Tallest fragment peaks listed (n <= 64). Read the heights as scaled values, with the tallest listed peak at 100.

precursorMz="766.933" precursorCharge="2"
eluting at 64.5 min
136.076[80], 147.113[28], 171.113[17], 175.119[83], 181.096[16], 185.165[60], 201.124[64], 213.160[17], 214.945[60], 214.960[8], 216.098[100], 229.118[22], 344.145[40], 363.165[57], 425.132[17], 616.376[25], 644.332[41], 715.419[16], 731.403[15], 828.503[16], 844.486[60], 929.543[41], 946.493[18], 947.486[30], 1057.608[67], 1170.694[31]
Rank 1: TNFLQTLQKGQVR 99%
Share of listed intensity explained: 42% | Bonds covered: 8 of 12 | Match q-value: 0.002 | Measured neutral mass: 1531.851 Da | Residues whose order the peaks leave open: T1-N2, K9-V12
Identified fragments:
216.098: b2+
175.119: y1+
1057.608: y9+
363.165: b3+
929.543: y8+
1170.694: y10+
946.493: b8+
828.503: y7+
715.419: y6+

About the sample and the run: Peptides were generated by digestion with trypsin. The measurements were made on Q Exactive.